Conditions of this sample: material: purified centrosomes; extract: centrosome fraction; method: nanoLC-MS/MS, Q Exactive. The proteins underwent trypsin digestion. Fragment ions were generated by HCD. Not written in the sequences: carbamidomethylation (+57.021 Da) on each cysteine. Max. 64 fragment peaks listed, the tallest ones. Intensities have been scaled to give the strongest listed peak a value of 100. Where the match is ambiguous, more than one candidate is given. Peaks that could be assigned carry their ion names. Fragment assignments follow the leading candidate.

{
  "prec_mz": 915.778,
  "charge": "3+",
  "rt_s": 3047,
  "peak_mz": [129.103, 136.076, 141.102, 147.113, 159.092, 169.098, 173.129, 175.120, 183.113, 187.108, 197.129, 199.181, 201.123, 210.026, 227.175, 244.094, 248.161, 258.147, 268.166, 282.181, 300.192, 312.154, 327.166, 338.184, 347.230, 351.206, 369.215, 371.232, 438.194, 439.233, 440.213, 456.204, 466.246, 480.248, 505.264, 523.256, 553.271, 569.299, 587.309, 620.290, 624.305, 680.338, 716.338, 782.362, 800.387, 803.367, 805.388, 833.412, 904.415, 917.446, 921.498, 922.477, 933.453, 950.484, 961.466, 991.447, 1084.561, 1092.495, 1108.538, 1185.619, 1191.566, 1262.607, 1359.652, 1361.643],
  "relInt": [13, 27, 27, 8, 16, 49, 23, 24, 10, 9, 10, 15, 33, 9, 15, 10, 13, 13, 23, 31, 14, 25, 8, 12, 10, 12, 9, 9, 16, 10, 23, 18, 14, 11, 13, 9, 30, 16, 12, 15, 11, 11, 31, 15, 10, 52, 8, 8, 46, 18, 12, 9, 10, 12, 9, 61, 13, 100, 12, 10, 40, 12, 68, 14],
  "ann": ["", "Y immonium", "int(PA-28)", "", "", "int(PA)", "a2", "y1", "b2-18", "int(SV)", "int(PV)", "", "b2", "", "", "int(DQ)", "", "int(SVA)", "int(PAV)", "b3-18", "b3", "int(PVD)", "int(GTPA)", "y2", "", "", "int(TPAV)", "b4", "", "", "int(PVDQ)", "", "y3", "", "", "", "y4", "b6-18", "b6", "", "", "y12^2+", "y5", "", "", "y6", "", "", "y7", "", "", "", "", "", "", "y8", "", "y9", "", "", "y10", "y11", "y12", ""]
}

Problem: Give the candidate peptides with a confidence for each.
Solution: ISVASEPVDQTTGTPAVTSTSYSQYR
Certainty: 99%

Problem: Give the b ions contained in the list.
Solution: b2, b3, b4 and b6.

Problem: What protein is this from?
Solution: Centrosome-associated protein ALMS1 (ALMS1, Q8TCU4), residues 1265 to 1290.

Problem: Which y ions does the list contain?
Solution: y1, y2, y3, y4, y5, y6, y7, y8, y9, y10, y11 and y12.

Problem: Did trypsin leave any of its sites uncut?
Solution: None.